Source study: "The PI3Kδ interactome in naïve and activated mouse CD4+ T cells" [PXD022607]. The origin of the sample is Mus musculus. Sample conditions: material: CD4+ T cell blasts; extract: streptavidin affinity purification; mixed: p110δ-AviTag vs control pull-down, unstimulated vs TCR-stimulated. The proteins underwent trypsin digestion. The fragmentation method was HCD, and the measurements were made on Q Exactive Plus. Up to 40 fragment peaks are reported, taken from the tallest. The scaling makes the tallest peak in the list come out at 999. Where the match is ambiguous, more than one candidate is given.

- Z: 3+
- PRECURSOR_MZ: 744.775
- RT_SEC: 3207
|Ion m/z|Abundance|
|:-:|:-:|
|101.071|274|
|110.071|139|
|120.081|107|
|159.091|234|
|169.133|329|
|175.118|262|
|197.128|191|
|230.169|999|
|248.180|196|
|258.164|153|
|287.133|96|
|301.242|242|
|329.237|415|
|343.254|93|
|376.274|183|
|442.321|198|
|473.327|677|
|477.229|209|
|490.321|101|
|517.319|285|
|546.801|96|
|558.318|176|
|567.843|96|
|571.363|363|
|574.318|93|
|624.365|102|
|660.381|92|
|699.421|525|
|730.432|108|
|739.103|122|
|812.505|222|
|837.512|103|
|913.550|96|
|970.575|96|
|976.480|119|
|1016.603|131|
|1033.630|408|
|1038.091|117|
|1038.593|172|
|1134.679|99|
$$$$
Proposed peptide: (+229.16)-VLEQLTGQTPVFSK(+229.16)AR
Confidence: 99%
Modified residues: a TMT 6/10/11-plex tag on the N-terminus and a TMT 6/10/11-plex tag on K14
Molecular formula: C95[13C]8H172N24[15N]2O28
Calculated mass: 2231.3043 Da
Backbone bonds with an ion: 11 of 15
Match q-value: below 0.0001
Source protein: Large ribosomal subunit protein uL5 (Rpl11, Q9CXW4)
Residues: 39-54
Taxon: Mus musculus
Residues the ladder does not order: P10-V11, F12-A15
What each peak is:
101.071 → imm. Q
120.081 → imm. F
169.133 → internal-PV-CO
175.118 → y1
197.128 → internal-PV
230.169 → intact tag
287.133 → internal-TGQ
301.242 → a1
329.237 → b1
442.321 → b2
517.319 → y7++
567.843 → y8++
571.363 → b3
660.381 → y10++
699.421 → b4
739.103 → parent-NH3+++
812.505 → b5
837.512 → y5
913.550 → b6
970.575 → b7
1016.603 → y7-NH3
1033.630 → y7
1134.679 → y8